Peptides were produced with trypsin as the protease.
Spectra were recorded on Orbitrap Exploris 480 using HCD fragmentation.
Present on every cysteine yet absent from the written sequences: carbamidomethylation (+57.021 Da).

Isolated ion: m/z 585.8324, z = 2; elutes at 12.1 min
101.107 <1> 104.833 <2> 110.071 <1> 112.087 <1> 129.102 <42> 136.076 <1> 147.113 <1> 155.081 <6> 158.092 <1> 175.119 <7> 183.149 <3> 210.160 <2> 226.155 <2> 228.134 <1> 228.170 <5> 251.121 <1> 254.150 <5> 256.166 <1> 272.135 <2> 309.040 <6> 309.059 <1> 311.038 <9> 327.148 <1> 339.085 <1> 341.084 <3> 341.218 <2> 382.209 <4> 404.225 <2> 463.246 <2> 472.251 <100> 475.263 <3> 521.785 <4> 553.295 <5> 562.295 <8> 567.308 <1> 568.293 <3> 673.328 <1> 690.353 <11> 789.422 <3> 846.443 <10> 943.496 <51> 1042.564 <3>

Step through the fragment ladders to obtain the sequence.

The precursor has m/z 585.8324 and charge 2+, which gives a neutral mass of 1169.650 Da.

The y ladder begins at 19.018 (water plus a proton) and is read from the C-terminus:
y1 175.119: +156.101 = R
y 404.225: +229.106 = possibly Q + T (order not shown)
y 475.263: +71.038 = A
y 562.295: +87.032 = S
y 690.353: +128.058 = Q
y 789.422: +99.069 = V
y 846.443: +57.021 = G
y 943.496: +97.053 = P
y 1042.564: +99.068 = V
From the end of the y ladder to the whole peptide (MH+): 128.09 = K

Together the steps give KVPGVQSA{229.106}R, with each open stretch written as its mass.

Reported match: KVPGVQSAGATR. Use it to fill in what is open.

GAT weighs 229.106, for the gap of 229.106.
Peptide mass: 1169.652 Da (calculated).

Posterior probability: 0.99
Marked peaks:
y10++	472.251
y10	943.496
y7	690.353
y9	846.443
y6	562.295
y1	175.119
int PG	155.081
b2	228.170
int VPG	254.150
y11++	521.785
int PGVQ	382.209
y8	789.422
y11	1042.564
y5	475.263
y4	404.225
y10-H2O++	463.246
b2-H2O	210.160
y1-NH3	158.092
a1	101.107
int VQ	228.134
immonium R-NH3	112.087
y7-NH3	673.328